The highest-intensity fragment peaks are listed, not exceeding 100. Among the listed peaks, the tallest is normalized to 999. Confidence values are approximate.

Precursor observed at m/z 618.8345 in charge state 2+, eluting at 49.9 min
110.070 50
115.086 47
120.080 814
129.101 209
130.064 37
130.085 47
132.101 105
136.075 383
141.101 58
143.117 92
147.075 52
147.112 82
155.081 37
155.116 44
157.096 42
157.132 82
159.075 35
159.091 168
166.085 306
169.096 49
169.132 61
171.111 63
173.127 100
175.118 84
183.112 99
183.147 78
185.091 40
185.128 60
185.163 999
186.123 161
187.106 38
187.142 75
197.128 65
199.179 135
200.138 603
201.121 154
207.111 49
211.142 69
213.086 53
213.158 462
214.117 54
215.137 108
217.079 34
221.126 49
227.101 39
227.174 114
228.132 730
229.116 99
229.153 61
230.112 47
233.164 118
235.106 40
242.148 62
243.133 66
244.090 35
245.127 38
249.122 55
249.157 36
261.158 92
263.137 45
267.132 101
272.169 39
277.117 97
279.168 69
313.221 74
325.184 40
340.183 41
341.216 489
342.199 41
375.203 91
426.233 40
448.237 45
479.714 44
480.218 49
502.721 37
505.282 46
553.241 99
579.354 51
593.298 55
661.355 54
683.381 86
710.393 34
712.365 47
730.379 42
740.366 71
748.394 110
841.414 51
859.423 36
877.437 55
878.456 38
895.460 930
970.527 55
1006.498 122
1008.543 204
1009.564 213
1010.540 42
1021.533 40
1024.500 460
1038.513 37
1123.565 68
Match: LVEPDRIFTF (99%)
Share of listed intensity explained: 37%
Precursor neutral mass: 1235.654 Da
Peptide ends: one end was not made by the enzyme
Ions assigned:
166.085  y1
267.132  y2
683.381  y5
895.460  y7
448.237  y7^2
1024.500  y8
1123.565  y9
213.158  b2
342.199  b3
970.527  b8
249.122  y2-H2O
1006.498  y8-H2O
185.163  a2
730.379  internal PDRIFT
120.080  imm. F

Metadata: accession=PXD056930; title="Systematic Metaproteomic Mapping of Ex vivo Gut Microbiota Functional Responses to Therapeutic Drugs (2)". Sample conditions: organism: human gut metagenome; material: feces (ex vivo cultured gut microbiota). The digestion used trypsin. The fragmentation method was HCD, and the measurements were made on Orbitrap Exploris 480.